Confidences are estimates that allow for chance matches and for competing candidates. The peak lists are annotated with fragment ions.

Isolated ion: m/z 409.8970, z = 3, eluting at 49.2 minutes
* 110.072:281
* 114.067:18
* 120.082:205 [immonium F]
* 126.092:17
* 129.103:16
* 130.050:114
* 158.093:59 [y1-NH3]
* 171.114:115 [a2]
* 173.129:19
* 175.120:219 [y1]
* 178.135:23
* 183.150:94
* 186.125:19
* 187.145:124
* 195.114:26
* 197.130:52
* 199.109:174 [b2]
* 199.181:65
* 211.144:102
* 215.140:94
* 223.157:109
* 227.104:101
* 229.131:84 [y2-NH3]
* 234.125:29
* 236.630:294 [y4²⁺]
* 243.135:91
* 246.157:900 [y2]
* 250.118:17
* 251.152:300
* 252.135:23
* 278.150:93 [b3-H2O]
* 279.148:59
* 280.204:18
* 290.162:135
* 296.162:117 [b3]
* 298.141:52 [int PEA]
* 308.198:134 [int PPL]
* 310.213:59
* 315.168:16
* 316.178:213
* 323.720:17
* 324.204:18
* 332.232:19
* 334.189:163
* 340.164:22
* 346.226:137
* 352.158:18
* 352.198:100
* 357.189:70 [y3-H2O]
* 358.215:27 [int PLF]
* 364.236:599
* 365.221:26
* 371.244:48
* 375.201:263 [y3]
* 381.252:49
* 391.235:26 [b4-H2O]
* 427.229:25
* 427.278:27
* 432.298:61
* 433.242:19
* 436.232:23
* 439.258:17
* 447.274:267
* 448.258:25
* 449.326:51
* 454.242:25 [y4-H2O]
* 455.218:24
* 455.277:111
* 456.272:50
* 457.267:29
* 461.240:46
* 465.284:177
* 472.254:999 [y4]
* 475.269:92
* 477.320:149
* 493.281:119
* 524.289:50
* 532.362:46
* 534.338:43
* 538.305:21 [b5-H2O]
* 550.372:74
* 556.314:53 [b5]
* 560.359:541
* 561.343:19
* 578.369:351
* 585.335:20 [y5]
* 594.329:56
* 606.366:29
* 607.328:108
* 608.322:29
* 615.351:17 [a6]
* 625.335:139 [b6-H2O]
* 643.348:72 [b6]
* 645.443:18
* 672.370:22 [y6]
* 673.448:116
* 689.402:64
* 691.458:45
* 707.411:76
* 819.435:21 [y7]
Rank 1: TPPLFSLPEAR
Reliability: 0.99
Elemental formula: C57H90N14O16; Theoretical neutral mass: 1226.6659 Da; Protein's organism: Homo sapiens; Order not shown by the fragments: T1-P2

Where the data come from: Sample organism: Homo sapiens. Tandem mass spectra were obtained by HCD.